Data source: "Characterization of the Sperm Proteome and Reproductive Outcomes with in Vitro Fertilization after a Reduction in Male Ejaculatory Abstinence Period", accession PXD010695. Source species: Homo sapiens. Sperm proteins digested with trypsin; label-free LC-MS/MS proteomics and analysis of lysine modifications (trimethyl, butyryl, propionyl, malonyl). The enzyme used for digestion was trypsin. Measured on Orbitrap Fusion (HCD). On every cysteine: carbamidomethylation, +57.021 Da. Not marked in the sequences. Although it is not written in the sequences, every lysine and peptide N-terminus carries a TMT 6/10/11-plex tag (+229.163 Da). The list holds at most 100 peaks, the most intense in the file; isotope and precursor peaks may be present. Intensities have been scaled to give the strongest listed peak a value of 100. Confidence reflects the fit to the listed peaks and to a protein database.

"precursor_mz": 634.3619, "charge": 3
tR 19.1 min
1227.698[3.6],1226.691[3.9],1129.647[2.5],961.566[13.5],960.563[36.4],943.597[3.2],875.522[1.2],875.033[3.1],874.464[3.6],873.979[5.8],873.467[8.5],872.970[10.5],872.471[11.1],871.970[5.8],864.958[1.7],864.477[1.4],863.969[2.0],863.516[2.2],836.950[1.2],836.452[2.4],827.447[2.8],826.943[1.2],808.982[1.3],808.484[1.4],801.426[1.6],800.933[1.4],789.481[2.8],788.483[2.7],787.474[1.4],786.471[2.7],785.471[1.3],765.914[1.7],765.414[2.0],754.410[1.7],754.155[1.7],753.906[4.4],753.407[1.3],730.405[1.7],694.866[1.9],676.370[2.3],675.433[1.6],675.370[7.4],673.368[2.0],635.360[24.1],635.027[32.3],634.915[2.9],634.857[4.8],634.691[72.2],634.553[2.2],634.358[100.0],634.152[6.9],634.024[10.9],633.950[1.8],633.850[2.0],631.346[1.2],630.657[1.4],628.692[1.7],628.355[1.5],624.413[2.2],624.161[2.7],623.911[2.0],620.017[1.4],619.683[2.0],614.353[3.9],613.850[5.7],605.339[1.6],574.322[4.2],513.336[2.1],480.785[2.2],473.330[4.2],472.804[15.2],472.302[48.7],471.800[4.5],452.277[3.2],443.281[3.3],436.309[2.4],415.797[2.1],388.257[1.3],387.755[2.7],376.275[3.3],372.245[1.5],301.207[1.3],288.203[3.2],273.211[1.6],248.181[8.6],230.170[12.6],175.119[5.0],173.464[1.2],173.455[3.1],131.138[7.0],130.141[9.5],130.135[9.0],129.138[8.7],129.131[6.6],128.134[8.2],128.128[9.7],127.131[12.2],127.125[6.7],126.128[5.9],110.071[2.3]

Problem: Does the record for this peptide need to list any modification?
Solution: The answer is no.

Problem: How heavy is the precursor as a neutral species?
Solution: By the relation M = (m/z − 1.00728) × 3, M is 1900.064 Da.

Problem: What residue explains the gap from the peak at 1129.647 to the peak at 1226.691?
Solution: The separation is 97.044, consistent with proline (P) at residue mass 97.053.

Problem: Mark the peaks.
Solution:
- 175.119: y1 +R
- 387.755: y4^2 +ELK
- 452.277: y5^2 +E
- 1129.647: y7 +PE
- 1226.691: y8 +P
- 613.850: y8^2
- 765.414: y11^2 +AMT
- 800.933: y12^2 +A
- 301.207: b1 +A
- 372.245: b2 +A
- 443.281: b3 +A
- 574.322: b4 +M
- 675.370: b5 +T
- 863.969: b12^2
- 605.339: y8-NH3^2
- 273.211: a1
- 628.355: precursor-H2O^3
- 634.358: precursor^3
- 230.170: intact tag
- 126.128: tag reporter
- 127.125: tag reporter
- 127.131: tag reporter
- 128.128: tag reporter
- 128.134: tag reporter
- 129.131: tag reporter
- 129.138: tag reporter
- 130.135: tag reporter
- 130.141: tag reporter
- 131.138: tag reporter
- 388.257: y4^2+i
- 614.353: y8^2+i
- 628.692: precursor-H2O^3+i
- 634.691: precursor^3+i
- 635.027: precursor^3+2i
- 635.360: precursor^3+3i
- 676.370: b5+i
- 765.914: y11^2+i
- 864.477: b12^2+i
- 1227.698: y8+i

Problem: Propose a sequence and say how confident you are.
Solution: AAAMTPPEEELKR [strong, 90%]

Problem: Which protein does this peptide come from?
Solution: Rab3 GTPase-activating protein catalytic subunit (RAB3GAP1, Q15042), residues 904 to 916.

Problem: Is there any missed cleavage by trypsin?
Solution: Uncut after K12; total 1.

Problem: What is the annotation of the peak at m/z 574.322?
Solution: mz=574.322; ion=b4; description=the first 4 residues (AAAM), charge 1+